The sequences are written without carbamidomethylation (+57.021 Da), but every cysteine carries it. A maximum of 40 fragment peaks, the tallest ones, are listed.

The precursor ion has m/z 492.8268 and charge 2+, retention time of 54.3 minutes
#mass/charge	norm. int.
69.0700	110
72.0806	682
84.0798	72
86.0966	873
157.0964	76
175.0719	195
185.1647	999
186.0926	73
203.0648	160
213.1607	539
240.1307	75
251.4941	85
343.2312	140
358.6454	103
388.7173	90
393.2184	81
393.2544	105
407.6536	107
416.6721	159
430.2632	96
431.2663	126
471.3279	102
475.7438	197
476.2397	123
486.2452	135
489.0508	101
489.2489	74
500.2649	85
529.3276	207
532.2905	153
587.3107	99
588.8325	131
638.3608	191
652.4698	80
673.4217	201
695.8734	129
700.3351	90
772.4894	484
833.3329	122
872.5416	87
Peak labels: no assignments
Possible peptides: no peptide assigned

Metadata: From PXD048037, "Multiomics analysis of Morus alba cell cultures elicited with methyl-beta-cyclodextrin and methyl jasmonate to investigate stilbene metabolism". Taxon: Morus alba. Recorded for this sample: material: suspension culture cells; extract: total protein, phenol extraction, tryptic digest. Digested with trypsin. Instrument: 6550 iFunnel Q-TOF LC/MS (fragmentation by CID).